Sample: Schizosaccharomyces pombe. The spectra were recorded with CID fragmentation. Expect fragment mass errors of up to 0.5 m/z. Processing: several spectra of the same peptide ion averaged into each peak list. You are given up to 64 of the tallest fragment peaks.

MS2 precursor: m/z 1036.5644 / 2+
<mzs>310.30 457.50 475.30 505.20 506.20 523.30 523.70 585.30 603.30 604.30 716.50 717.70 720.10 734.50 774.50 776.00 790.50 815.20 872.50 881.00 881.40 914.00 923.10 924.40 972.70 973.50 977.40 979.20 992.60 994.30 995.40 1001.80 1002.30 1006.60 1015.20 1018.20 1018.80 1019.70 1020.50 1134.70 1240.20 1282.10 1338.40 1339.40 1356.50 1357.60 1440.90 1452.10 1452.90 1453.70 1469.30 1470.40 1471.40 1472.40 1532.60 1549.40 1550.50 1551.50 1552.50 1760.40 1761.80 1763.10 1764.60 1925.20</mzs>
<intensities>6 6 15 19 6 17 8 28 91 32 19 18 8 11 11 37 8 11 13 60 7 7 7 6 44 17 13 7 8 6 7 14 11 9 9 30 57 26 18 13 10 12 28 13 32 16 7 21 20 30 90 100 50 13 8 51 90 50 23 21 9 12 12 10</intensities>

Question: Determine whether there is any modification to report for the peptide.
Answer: None to report.

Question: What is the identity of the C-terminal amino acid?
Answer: K (lysine).

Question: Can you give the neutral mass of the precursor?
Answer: With 1.00728 as the proton mass, (m/z − 1.00728) × 2 = 2071.114 Da.

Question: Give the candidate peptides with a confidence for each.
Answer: AGPSPLPNGFVGYVLPPVYK
Estimated confidence: very high, 99%
Alternative assignments: none

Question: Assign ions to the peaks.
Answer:
  310.30 y2
  505.20 b6-18
  523.30 b6
  585.30 y5-18
  603.30 y5
  604.30 y5 M+1
  716.50 y6
  734.50 b8
  815.20 y7
  924.40 y17(2+)
  972.70 y18(2+)
  1134.70 y10
  1338.40 y12 or b14-18
  1356.50 b14
  1357.60 b14 M+1
  1532.60 y14-17
  1549.40 y14

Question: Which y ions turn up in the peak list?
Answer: y2, y5, y6, y7, y10, y14, y17 and y18.

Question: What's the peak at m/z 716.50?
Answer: Ion y6 is the peak at m/z 716.50: the last 6 residues (LPPVYK), charge 1+.